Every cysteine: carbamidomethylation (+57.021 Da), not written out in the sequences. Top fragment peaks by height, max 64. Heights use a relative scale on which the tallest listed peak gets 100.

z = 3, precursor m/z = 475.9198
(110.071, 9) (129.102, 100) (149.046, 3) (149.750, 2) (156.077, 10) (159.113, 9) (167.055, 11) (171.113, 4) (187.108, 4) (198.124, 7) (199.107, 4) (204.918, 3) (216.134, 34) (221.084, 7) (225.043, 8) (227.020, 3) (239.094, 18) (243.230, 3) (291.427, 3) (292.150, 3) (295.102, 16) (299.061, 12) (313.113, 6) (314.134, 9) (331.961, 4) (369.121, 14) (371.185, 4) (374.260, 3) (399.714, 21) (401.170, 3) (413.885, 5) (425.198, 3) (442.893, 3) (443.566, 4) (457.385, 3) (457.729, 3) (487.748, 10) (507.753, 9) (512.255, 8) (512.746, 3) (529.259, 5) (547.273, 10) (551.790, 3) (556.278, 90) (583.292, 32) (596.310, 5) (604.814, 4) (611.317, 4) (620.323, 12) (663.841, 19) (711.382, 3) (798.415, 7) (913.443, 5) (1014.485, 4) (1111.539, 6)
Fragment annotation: 156.077 -> y1, 512.255 -> y4, 583.292 -> y5, 292.150 -> y5++, 711.382 -> y6, 798.415 -> y7, 399.714 -> y7++, 913.443 -> y8, 1014.485 -> y9, 507.753 -> y9++, 1111.539 -> y10, 556.278 -> y10++, 371.185 -> y10+++, 620.323 -> y11++, 413.885 -> y11+++, 663.841 -> y12++, 442.893 -> y12+++, 187.108 -> b2, 547.273 -> y10-H2O++, 611.317 -> y11-H2O++, 159.113 -> a2, 171.113 -> int PT-CO, 198.124 -> int SK-H2O, 199.107 -> int PT, 216.134 -> int SK, 314.134 -> int PTD, 529.259 -> int PTDSK, 110.071 -> H immonium
Shortlist:
  VSKPTDSKAERAH (prob. 99%)
Mods: none
Formula: C59H100N20O21
Precursor error: +0.3 ppm
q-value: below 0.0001
Source protein: Aspartate--tRNA ligase, mitochondrial (DARS2, Q6PI48)
Protein positions: 633-645
Taxon: Homo sapiens
Residues the ladder does not order: E10-A12

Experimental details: Species listed for the study: Homo sapiens and Mus musculus. Proteolysis was carried out with trypsin. Spectra from Q Exactive.